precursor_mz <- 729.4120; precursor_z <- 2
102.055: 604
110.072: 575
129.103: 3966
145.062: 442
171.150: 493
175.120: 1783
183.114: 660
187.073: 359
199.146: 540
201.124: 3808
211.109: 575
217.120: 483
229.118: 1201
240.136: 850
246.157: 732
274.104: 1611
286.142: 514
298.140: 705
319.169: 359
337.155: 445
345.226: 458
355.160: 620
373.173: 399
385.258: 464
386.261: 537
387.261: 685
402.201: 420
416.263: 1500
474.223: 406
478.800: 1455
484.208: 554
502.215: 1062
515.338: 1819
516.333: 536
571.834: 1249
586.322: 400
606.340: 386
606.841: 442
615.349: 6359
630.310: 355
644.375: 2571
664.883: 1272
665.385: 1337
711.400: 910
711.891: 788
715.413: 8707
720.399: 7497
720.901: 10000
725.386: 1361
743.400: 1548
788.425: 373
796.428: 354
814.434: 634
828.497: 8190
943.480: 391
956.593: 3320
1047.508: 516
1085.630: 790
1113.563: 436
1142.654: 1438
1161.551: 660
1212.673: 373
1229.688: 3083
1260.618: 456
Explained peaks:
175.120 → y(1)
246.157 → y(2)
345.226 → y(3)
416.263 → y(4)
515.338 → y(5)
644.375 → y(6)
715.413 → y(7)
828.497 → y(8)
956.593 → y(9)
478.800 → y(9)^2+
1085.630 → y(10)
1142.654 → y(11)
571.834 → y(11)^2+
1229.688 → y(12)
615.349 → y(12)^2+
664.883 → y(13)^2+
229.118 → b(2)
373.173 → b(4)
502.215 → b(5)
630.310 → b(6)
743.400 → b(7)
814.434 → b(8)
943.480 → b(9)
1212.673 → y(12)-NH3
606.340 → y(12)-H2O^2+
606.841 → y(12)-NH3^2+
211.109 → b(2)-H2O
298.140 → b(3)-H2O
355.160 → b(4)-H2O
484.208 → b(5)-H2O
725.386 → b(7)-H2O
796.428 → b(8)-H2O
102.055 → a(1)
201.124 → a(2)
474.223 → a(5)
720.399 → precursor-H2O^2+
145.062 → int(SG)
187.073 → int(GE)
274.104 → int(SGE)
402.201 → int(SGEK)
665.385 → y(13)^2+ isotope
720.901 → precursor-H2O^2+ isotope
Candidates:
#1 EVSGEKLAEVAVAR, highly likely, 90%
Theoretical neutral mass: 1456.7886 Da
Mass error: +14.3 ppm
Bonds covered: 13 of 13
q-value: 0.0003
Peptide ends: one end was not made by the enzyme

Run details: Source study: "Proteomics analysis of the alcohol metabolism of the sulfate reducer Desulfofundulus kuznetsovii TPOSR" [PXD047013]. Organism: Desulfofundulus sp. TPOSR. Sample conditions: strain: TPOSR (DSM 110707); genome: GCF_011393055.1; material: cells; treatment: lactate (20 mM) as electron donor; time: mid-exponential phase. Proteins were cut into peptides with trypsin. Note that the data were acquired on Orbitrap Exploris 480 with HCD fragmentation.